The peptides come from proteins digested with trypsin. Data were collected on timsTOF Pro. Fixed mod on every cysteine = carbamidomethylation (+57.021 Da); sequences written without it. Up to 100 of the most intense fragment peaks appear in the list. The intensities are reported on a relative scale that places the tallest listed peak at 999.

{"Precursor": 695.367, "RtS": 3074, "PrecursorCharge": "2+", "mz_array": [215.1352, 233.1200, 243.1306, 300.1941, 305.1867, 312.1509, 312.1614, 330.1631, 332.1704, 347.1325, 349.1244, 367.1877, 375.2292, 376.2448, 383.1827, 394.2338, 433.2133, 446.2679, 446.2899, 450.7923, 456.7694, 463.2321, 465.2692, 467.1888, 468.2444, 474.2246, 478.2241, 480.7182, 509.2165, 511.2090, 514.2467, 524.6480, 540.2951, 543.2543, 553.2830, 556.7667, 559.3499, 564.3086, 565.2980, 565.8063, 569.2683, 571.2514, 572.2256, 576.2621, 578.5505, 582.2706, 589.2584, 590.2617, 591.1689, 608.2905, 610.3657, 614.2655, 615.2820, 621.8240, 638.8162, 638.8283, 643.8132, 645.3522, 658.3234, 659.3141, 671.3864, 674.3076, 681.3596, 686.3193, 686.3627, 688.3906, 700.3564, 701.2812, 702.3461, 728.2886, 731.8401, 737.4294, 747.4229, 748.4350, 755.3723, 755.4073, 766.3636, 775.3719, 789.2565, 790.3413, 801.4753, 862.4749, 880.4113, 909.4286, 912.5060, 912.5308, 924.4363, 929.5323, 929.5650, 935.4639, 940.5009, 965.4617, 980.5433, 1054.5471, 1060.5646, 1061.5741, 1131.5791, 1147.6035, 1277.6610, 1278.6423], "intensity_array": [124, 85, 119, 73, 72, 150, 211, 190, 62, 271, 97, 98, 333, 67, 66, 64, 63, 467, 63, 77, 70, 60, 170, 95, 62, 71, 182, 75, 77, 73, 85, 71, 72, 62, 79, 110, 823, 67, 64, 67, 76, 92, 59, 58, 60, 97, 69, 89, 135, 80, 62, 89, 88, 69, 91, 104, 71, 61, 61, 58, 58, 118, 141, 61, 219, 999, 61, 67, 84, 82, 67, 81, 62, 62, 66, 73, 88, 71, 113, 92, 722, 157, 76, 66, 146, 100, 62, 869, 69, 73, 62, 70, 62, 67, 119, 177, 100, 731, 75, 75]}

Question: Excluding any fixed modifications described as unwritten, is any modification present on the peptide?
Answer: No modification to report.

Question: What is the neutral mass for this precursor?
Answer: Neutral mass: 1388.719 Da; formula: (m/z − 1.00728) × 2.

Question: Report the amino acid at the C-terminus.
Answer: Arginine (R).

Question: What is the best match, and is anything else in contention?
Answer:
* LESMQLELASLR, probability 99%

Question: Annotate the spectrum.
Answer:
m/z 688.3906: y(6)
m/z 929.5323: y(8)
m/z 559.3499: y(5)
m/z 1147.6035: y(10)
m/z 801.4753: y(7)
m/z 446.2679: y(4)
m/z 375.2292: y(3)
m/z 347.1325: SMQ internal
m/z 686.3627: prec-18^2+
m/z 330.1631: b(3)
m/z 465.2692: y(8)^2+
m/z 312.1509: b(3)-18
m/z 912.5060: y(8)-17
m/z 215.1352: a(2)
m/z 243.1306: b(2)
m/z 1060.5646: y(9)
m/z 638.8283: y(11)^2+
m/z 571.2514: b(5)-18
m/z 702.3461: b(6)
m/z 589.2584: b(5)
m/z 565.2980: y(10)-18^2+

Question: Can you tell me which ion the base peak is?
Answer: m/z 688.3906 is y(6): the last 6 residues (ELASLR), charge 1+.

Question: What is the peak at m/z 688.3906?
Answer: m/z 688.3906 = y(6); the last 6 residues (ELASLR), charge 1+.